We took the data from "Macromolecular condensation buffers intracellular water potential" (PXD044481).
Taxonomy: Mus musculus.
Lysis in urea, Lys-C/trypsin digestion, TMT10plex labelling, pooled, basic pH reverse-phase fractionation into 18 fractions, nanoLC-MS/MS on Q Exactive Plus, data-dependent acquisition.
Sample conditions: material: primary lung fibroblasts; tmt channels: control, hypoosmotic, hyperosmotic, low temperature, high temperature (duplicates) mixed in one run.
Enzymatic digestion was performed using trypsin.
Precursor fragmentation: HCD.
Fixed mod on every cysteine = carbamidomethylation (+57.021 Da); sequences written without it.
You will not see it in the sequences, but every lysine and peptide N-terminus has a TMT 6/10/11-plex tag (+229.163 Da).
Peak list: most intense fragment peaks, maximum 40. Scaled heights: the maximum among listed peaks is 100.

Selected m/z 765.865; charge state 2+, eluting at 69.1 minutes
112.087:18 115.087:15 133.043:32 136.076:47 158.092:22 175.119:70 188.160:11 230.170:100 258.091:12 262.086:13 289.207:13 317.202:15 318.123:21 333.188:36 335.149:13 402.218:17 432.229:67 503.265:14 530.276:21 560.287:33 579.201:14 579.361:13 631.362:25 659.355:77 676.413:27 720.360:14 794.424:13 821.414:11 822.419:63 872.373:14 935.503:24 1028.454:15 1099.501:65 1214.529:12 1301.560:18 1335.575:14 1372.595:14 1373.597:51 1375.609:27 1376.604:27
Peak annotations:
- y1 +R, 175.119
- y2 +C, 335.149
- y6, 872.373
- y9 +AGV, 1099.501
- y10 +D, 1214.529
- b1 +S, 317.202
- b2 +D, 432.229
- b3 +A, 503.265
- b4 +G, 560.287
- b5 +V, 659.355
- b6 +Y, 822.419
- b7 +I, 935.503
- y1-NH3, 158.092
- y2-NH3, 318.123
- y4-NH3, 579.201
- a1, 289.207
- a5, 631.362
- a6, 794.424
- int CT, 262.086
- immonium R-NH3, 112.087
- immonium C(cam), 133.043
- immonium Y, 136.076
- intact tag, 230.170
Assignment: SDAGVYICTCR
Estimated confidence: 99%
Modified residues: only the fixed ones | Calculated monoisotopic mass: 1529.7169 Da | Protein match: Basement membrane-specific heparan sulfate proteoglycan core protein (Hspg2, Q05793) | Residues: 1738-1748 | Taxon: Mus musculus | Cleavage: one end was not made by the enzyme | Residues whose order the peaks leave open: C8-T9